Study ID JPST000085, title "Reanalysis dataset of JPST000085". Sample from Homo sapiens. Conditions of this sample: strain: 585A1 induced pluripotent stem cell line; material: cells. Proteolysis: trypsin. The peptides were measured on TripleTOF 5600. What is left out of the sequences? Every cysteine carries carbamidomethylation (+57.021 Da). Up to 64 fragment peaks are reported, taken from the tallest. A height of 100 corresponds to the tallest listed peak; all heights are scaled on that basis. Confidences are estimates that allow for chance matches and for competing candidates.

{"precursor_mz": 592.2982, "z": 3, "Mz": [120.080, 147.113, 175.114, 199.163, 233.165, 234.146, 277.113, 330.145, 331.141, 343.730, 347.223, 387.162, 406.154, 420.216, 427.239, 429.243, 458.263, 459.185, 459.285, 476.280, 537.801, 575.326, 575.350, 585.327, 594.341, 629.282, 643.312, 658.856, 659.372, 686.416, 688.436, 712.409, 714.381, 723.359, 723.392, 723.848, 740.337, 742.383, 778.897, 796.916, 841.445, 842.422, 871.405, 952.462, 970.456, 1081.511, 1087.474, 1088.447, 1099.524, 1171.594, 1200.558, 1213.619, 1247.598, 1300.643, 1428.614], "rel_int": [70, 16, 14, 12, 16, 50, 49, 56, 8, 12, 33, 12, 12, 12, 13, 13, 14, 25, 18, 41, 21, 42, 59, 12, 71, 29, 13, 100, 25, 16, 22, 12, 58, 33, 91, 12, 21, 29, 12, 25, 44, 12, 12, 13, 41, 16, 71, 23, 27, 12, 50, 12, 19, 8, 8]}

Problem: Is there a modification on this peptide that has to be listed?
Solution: Yes. Reportable: cyclisation to pyroglutamate on the N-terminus.

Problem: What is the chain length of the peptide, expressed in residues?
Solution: The peptide has 15 residues.

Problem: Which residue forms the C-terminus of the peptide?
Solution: Lysine, i.e. K.

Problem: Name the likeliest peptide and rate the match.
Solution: {"(pyro)-QAFEELRDDLVELSK": "99%"}

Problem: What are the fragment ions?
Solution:
147.113 y1
234.146 y2
347.223 y3
476.280 y4
575.350 y5
688.436 y6
537.801 y9²⁺
594.341 y10²⁺
658.856 y11²⁺
796.916 y13²⁺
330.145 b3
459.185 b4
1087.474 b9
1200.558 b10
458.263 y4-H2O
585.327 y10-H2O²⁺
714.381 y12-H2O²⁺
387.162 RDD internal
120.080 Imm-F